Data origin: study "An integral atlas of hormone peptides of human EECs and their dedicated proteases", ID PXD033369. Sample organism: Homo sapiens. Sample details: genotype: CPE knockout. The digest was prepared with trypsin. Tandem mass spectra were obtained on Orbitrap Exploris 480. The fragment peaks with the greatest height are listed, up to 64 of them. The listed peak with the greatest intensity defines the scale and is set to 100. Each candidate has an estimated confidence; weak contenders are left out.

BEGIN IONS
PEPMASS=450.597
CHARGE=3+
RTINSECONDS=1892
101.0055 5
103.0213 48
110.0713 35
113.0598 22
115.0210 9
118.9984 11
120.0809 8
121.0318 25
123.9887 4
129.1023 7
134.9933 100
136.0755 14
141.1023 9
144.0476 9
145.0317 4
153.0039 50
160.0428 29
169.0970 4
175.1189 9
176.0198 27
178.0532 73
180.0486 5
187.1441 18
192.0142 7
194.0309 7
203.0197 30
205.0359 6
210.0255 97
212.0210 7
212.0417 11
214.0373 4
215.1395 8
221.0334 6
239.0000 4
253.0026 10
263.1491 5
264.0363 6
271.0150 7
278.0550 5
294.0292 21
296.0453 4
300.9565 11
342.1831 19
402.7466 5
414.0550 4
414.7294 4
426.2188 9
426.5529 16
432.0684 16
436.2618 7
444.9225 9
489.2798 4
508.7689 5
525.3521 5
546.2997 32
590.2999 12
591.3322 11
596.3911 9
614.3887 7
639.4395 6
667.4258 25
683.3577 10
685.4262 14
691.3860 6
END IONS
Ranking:
#1 [Carbamyl]-RVLIAAHGNSLR, probability 0.35
Measured neutral mass: 1348.769 Da
Peaks accounted for: 175.12 [y1], 489.28 [y4], 546.30 [y5], 683.36 [y6], 342.18 [y6^2+], 525.35 [b4], 596.39 [b5], 667.43 [b6], 402.75 [b7^2+], 444.92 [prec-NH3^3+], 110.07 [imm(H)]